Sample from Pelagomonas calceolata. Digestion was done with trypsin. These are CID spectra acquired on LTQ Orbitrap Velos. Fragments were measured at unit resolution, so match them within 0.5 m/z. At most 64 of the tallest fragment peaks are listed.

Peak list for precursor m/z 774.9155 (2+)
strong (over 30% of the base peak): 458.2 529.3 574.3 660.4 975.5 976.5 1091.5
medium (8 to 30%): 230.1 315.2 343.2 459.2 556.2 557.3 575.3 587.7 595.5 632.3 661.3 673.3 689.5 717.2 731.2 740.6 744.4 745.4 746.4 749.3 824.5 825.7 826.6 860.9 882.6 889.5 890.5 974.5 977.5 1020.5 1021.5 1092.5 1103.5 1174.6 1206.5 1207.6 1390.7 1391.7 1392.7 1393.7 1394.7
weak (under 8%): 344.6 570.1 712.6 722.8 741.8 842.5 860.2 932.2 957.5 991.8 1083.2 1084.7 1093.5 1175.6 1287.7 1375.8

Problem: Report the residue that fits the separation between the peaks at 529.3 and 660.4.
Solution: They sit 131.1 apart, and that matches methionine (M) (residue mass 131.0).

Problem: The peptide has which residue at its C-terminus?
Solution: The residue is arginine (R).

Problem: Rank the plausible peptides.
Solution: (+229.16)-LDAMLSDQAISR
Est. probability: 0.99
Not ruled out: n/a

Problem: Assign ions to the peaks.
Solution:
* 315.2 = a1
* 343.2 = b1
* 458.2 = b2
* 459.2 = b2 isotope
* 529.3 = b3
* 556.2 = y5-H2O
* 557.3 = y5-NH3
* 574.3 = y5
* 575.3 = y5 isotope
* 632.3 = a4
* 660.4 = b4
* 661.3 = b4 isotope
* 745.4 = a5
* 842.5 = b6-H2O
* 889.5 = y8
* 890.5 = y8 isotope
* 957.5 = b7-H2O
* 975.5 = b7
* 976.5 = b7 isotope
* 1020.5 = y9
* 1021.5 = y9 isotope
* 1091.5 = y10
* 1092.5 = y10 isotope
* 1103.5 = b8
* 1174.6 = b9
* 1175.6 = b9 isotope
* 1206.5 = y11
* 1207.6 = y11 isotope
* 1287.7 = b10

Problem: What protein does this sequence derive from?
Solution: Uncharacterized protein (PECAL_4P06960, A0A8J2WYG4), residues 146 to 157.